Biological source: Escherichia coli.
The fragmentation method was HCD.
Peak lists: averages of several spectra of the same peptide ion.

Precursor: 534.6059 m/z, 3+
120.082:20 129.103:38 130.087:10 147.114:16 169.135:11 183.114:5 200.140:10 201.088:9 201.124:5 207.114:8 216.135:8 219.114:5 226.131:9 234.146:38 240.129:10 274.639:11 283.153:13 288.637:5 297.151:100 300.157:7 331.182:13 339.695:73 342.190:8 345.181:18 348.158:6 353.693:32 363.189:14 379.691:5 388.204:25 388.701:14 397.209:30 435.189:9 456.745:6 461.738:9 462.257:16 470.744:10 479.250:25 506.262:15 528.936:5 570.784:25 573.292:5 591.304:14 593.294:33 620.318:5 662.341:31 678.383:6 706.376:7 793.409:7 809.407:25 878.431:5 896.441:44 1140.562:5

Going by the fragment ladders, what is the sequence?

The precursor ion (m/z 534.6059, charge 3+) has a neutral mass of 1600.796 Da.

y ions, from the C-terminus, starting at water plus a proton (19.018):
y1 147.114: +128.096 = K
y2 234.146: +87.032 = S
y3 363.189: +129.043 = E
y4 462.257: +99.068 = V
y5 591.304: +129.047 = E
y6 662.341: +71.037 = A
y7 809.407: +147.066 = F
y8 896.441: +87.034 = S
Between the last y ion and the whole peptide (MH+): 705.36 = a gap, left open

b-ion ladder, read starting at the N-terminus, from a single proton (1.007):
b? 342.190: +341.183 = a gap, left open
b? 479.250: +137.060 = H
b? 593.294: +114.044 = N
b? 706.376: +113.082 = L/I
b? 793.409: +87.033 = S
b? 1140.562: +347.153 = a gap, left open

Reading, N- to C-terminus: [gap 341.183]HNLSFAEVESK (unresolved stretches are given as masses). Each L may be isoleucine.

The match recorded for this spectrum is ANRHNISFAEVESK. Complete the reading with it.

ANR accounts for the 341.183 gap (calc. 341.181).
Peptide mass: 1600.796 Da (calculated).

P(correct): 0.99
Identified fragments: 120.082 -> imm(F), 129.103 -> y1-H2O, 130.087 -> y1-NH3, 147.114 -> y1, 183.114 -> IS-H2O internal, 201.088 -> AE internal, 201.124 -> IS internal, 216.135 -> y2-H2O, 219.114 -> FA internal, 234.146 -> y2, 240.129 -> b4(2+), 288.637 -> b5-NH3(2+), 297.151 -> b5(2+), 300.157 -> AEV internal, 342.190 -> b3, 345.181 -> y3-H2O, 348.158 -> FAE internal, 353.693 -> b6(2+), 363.189 -> y3, 388.204 -> b7-H2O(2+), 388.701 -> b7-H2O(2+)+i, 397.209 -> b7(2+), 435.189 -> SFAE internal, 461.738 -> b8-H2O(2+), 462.257 -> y4, 470.744 -> b8(2+), 479.250 -> b4, 506.262 -> b9(2+), 528.936 -> precursor-NH3(3+), 570.784 -> b10(2+), 573.292 -> y5-H2O, 591.304 -> y5, 593.294 -> b5, 620.318 -> b11(2+), 662.341 -> y6, 678.383 -> a6, 706.376 -> b6, 793.409 -> b7, 809.407 -> y7, 878.431 -> y8-H2O, 896.441 -> y8, 1140.562 -> b10